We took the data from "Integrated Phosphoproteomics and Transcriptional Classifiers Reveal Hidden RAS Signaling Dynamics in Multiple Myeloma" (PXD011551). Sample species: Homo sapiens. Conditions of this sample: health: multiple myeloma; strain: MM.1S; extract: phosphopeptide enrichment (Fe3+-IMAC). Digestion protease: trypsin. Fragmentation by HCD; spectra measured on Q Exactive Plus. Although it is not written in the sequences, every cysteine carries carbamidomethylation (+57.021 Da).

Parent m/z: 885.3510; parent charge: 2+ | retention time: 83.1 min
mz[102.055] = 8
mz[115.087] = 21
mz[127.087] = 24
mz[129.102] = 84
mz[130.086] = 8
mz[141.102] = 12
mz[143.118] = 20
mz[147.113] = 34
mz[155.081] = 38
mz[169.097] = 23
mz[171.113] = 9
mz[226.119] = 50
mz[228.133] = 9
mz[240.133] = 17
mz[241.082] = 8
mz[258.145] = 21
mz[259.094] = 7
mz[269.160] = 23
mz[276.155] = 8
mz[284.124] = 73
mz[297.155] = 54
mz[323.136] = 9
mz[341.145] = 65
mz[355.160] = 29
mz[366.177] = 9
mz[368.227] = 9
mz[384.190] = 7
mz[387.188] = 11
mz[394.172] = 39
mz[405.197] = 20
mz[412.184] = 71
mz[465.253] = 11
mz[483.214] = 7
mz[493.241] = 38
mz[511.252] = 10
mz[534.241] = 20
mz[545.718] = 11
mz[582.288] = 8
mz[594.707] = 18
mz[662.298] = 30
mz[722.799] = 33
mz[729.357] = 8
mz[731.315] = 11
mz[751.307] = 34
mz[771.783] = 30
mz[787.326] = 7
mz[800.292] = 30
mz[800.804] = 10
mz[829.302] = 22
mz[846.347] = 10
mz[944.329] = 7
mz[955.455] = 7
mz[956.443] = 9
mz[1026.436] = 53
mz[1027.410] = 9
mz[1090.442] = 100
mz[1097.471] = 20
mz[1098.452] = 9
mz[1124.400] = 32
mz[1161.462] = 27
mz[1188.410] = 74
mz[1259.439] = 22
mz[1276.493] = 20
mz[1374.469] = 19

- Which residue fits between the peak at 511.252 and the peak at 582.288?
  For a gap of 71.036, the match is alanine (A), with residue mass 71.037.

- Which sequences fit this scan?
  VAGPADAPM(+15.99)DS(+79.97)GAEEEK
Confidence: high
Could also be: none in contention

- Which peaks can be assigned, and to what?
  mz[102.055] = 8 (imm(E))
mz[115.087] = 21 (unknown)
mz[127.087] = 24 (internal GP-CO)
mz[129.102] = 84 (y1-H2O)
mz[130.086] = 8 (y1-NH3)
mz[141.102] = 12 (internal PA-CO)
mz[143.118] = 20 (a2)
mz[147.113] = 34 (y1)
mz[155.081] = 38 (internal GP)
mz[169.097] = 23 (internal PA)
mz[171.113] = 9 (b2)
mz[226.119] = 50 (internal AGP)
mz[228.133] = 9 (b3)
mz[240.133] = 17 (unknown)
mz[241.082] = 8 (internal EE-H2O)
mz[258.145] = 21 (y2-H2O)
mz[259.094] = 7 (internal EE)
mz[269.160] = 23 (unknown)
mz[276.155] = 8 (y2)
mz[284.124] = 73 (internal PAD)
mz[297.155] = 54 (internal AGPA)
mz[323.136] = 9 (unknown)
mz[341.145] = 65 (internal GPAD)
mz[355.160] = 29 (internal PADA)
mz[366.177] = 9 (unknown)
mz[368.227] = 9 (unknown)
mz[384.190] = 7 (unknown)
mz[387.188] = 11 (y3-H2O)
mz[394.172] = 39 (unknown)
mz[405.197] = 20 (y3)
mz[412.184] = 71 (unknown)
mz[465.253] = 11 (unknown)
mz[483.214] = 7 (unknown)
mz[493.241] = 38 (b6-H2O)
mz[511.252] = 10 (b6)
mz[534.241] = 20 (y4)
mz[545.718] = 11 (y10-H3PO4^2)
mz[582.288] = 8 (b7)
mz[594.707] = 18 (y10^2)
mz[662.298] = 30 (y6)
mz[722.799] = 33 (y14-H3PO4^2)
mz[729.357] = 8 (unknown)
mz[731.315] = 11 (y7-H3PO4)
mz[751.307] = 34 (y15-H3PO4^2)
mz[771.783] = 30 (y14^2)
mz[787.326] = 7 (unknown)
mz[800.292] = 30 (y15^2)
mz[800.804] = 10 (unknown)
mz[829.302] = 22 (y7)
mz[846.347] = 10 (y8-H3PO4)
mz[944.329] = 7 (y8)
mz[955.455] = 7 (unknown)
mz[956.443] = 9 (unknown)
mz[1026.436] = 53 (unknown)
mz[1027.410] = 9 (unknown)
mz[1090.442] = 100 (y10-H3PO4)
mz[1097.471] = 20 (unknown)
mz[1098.452] = 9 (unknown)
mz[1124.400] = 32 (unknown)
mz[1161.462] = 27 (y11-H3PO4)
mz[1188.410] = 74 (y10)
mz[1259.439] = 22 (y11)
mz[1276.493] = 20 (y12-H3PO4)
mz[1374.469] = 19 (y12)

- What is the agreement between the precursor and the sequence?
  Computed m/z 885.3504, giving +0.7 ppm error.

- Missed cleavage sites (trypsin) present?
  No missed cleavages.

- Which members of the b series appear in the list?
  b2, b3, b6 and b7.

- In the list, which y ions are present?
  y1, y2, y3, y4, y6, y7, y8, y10, y11, y12, y14 and y15.